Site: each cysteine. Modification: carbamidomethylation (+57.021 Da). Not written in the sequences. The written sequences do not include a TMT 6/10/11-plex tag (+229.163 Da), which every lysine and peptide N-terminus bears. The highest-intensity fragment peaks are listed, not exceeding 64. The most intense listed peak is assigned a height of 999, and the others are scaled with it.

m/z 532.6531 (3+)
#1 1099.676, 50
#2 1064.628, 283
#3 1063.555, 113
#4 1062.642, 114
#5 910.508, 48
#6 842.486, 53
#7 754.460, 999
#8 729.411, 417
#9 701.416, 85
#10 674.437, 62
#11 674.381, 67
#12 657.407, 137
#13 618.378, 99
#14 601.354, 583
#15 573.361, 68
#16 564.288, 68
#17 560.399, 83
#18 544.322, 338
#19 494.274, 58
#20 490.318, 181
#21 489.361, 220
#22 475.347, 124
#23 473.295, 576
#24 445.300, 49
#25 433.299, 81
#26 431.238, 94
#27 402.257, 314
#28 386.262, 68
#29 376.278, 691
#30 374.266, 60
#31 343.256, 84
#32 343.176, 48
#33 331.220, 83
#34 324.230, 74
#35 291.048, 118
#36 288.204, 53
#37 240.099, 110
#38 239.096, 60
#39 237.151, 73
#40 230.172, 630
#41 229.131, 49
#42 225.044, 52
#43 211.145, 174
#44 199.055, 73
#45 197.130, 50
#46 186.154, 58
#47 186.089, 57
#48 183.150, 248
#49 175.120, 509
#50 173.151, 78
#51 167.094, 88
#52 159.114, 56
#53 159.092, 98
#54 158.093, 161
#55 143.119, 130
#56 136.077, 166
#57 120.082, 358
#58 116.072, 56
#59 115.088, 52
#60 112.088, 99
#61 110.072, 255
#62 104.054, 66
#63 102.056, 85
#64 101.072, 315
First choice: TAAQQLPILANAR
Assignment confidence: 99%
Modifications: only the fixed ones
Elemental formula: C67[13C]4H123N20[15N]O20
Precursor mass error: +1.1 ppm
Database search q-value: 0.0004
Protein's organism: Cupriavidus necator
Observed mass: 1594.937 Da
Fragment assignments:
  101.072 imm. Q
  112.088 imm. R-NH3
  158.093 y1-NH3
  175.120 y1
  183.150 int LP-CO
  186.089 int AN
  211.145 int LP
  229.131 y2-NH3
  230.172 intact tag
  324.230 int LPI
  331.220 b1
  343.176 y3-NH3
  374.266 a2
  402.257 b2
  431.238 y4
  445.300 a3
  473.295 b3
  544.322 y5
  573.361 a4
  601.354 b4
  657.407 y6
  701.416 a5
  729.411 b5
  754.460 y7

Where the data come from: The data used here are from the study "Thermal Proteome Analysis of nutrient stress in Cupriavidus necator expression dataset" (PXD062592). The sample derives from Cupriavidus necator H16. Recorded for this sample: strain: H16; material: cells. The sample was digested using trypsin. MS/MS acquired on Q Exactive. Where isotope peaks gave a fragment's charge, it was converted to its singly charged m/z.